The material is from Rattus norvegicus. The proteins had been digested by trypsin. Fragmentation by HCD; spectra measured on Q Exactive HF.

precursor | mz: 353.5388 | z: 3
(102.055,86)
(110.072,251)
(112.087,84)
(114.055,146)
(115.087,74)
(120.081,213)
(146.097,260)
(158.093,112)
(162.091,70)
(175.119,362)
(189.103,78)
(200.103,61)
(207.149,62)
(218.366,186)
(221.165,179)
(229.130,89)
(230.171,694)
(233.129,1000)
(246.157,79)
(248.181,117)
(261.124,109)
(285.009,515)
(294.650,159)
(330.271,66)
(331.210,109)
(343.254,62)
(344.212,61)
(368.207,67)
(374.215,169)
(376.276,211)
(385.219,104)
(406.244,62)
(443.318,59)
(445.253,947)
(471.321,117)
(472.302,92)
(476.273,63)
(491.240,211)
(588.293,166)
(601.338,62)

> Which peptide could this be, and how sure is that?
1. (ac)-AK(tmt)PC(cam)GVR (prob. 99%)

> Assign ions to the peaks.
112.087	R-NH3 immonium
114.055	b1
158.093	y1-NH3
175.119	y1
230.171	whole tag
294.650	y5++
331.210	y3
443.318	a2
491.240	y4
588.293	y5

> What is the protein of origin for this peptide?
Proteasome activator complex subunit 2 (Psme2, Q63798), residues 2 to 8; it is shared, with other genes numbering 1.

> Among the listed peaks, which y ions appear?
y1, y3, y4 and y5.